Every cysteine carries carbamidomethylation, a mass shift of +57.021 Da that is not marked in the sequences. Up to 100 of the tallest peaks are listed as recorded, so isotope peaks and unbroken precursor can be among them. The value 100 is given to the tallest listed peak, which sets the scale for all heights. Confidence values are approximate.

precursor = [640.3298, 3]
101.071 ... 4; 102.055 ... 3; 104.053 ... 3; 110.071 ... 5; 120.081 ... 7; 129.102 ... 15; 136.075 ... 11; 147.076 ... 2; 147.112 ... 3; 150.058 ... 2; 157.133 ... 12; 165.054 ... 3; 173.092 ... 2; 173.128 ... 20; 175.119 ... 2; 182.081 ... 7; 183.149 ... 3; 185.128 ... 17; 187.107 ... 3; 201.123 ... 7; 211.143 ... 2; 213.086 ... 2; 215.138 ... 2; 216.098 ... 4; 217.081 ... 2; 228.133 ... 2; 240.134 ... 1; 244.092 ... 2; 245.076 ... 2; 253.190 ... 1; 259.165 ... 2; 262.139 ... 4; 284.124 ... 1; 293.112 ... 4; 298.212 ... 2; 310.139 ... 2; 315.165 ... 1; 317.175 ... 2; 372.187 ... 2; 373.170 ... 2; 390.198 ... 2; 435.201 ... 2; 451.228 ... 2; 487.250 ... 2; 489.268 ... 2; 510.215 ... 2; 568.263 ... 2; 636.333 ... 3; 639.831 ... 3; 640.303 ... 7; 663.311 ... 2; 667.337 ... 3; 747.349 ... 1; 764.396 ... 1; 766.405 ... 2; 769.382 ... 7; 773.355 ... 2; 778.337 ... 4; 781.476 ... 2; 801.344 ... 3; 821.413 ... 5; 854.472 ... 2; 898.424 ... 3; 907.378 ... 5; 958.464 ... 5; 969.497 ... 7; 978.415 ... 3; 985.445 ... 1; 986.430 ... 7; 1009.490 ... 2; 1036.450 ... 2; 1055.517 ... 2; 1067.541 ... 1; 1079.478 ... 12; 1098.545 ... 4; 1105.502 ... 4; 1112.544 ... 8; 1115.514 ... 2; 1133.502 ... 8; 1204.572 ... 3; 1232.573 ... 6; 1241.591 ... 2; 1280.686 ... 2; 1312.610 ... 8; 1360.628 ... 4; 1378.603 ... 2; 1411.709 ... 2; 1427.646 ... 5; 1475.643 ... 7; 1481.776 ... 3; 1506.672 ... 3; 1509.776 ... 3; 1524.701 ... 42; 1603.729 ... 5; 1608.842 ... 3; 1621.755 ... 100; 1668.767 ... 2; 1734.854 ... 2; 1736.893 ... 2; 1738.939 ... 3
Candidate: ALLPPDAEGPHGQFVQDK
Estimated probability: 99%
Modifications: none; Elemental formula: C86H131N23O27; Calculated monoisotopic mass: 1917.9585 Da; Mass error: +4.7 ppm; Matched intensity: 55%; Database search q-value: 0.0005; Residues whose order the peaks leave open: A1-L2, D6-A7
Fragment matches: y15 = 1621.755, y14 = 1524.701, b2 = 185.128, y1-H2O = 129.102, a2 = 157.133, y10 = 1112.544, immonium F = 120.081, y15-H2O = 1603.729, immonium H = 110.071, y13 = 1427.646, y7 = 821.413, y8 = 958.464, int. QD-CO = 216.098, b11 = 1098.545, immonium Q = 101.071, y2 = 262.139, int. LP-CO = 183.149, immonium E = 102.055, y1 = 147.112, y5 = 636.333, y3-NH3 = 373.170, y16 = 1734.854, int. LP = 211.143, y3 = 390.198, int. PD = 213.086, y11 = 1241.591, int. PPDAE = 510.215, y9 = 1055.517, b3 = 298.212, y3-H2O = 372.187, int. QD = 244.092, int. VQ = 228.133, y4 = 489.268, int. PPD = 310.139, y6 = 764.396, int. PDA = 284.124

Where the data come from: The origin of the sample is Mus musculus. FACS-sorted cells or tissue homogenised in 6 M guanidine HCl, 80% acetonitrile precipitation, HLB µElution SPE, reduction and alkylation; nano-flow LC-MS/MS on Q Exactive Plus, data-dependent acquisition, PEAKS identification. The peptides were not produced by a protease digestion step.